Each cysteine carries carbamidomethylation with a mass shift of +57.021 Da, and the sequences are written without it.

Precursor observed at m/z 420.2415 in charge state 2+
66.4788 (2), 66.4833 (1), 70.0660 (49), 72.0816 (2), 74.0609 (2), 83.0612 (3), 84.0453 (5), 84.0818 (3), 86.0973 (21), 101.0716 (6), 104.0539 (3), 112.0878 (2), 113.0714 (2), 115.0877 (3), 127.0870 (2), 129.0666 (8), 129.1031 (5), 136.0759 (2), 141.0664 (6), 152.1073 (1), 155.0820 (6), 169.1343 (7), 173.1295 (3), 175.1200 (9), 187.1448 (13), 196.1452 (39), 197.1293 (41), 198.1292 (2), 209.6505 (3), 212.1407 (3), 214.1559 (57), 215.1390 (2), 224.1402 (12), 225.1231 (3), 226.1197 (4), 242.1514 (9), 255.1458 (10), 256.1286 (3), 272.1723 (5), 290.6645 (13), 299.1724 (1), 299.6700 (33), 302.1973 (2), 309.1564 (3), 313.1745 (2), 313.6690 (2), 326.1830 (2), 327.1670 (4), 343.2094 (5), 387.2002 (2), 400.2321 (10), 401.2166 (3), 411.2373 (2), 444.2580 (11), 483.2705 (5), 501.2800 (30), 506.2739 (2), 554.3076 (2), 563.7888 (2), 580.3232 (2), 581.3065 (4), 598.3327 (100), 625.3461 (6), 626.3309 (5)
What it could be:
1) QLPGTAPR [0.99]
Mods: none
Matched intensity: 67%
Bonds covered: 6 of 7
Precursor neutral mass: 838.468 Da
Specificity: one end was not made by the enzyme
What each peak is:
70.0660 → immonium P
74.0609 → immonium T
84.0453 → immonium Q-NH3
86.0973 → immonium L/I
101.0716 → a1
112.0878 → immonium R-NH3
127.0870 → int PG-CO
155.0820 → int PG
175.1200 → y1
214.1559 → a2
224.1402 → b2-H2O
225.1231 → b2-NH3
242.1514 → b2
255.1458 → y2-NH3
256.1286 → int PGT
272.1723 → y2
290.6645 → y6-H2O++
299.6700 → y6++
326.1830 → y3-NH3
327.1670 → int PGTA
343.2094 → y3
411.2373 → prec-H2O++
444.2580 → y4
483.2705 → y5-H2O
501.2800 → y5
580.3232 → y6-H2O
581.3065 → y6-NH3
598.3327 → y6

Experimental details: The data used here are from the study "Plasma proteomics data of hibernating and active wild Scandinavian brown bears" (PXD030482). Taxon: Ursus arctos arctos. EDTA plasma denatured with deoxycholate, reduced, alkylated, 50K MWCO filtration, permeate trypsin digested, StageTip desalted; nanoLC (C18, 60 min gradient) Q Exactive HF, data-dependent top-20 HCD, positive mode. Sample conditions: material: blood plasma (EDTA); extract: 50K MWCO filter permeate. Protease: trypsin. For these measurements the instrument was Q Exactive HF and fragmentation was done by HCD.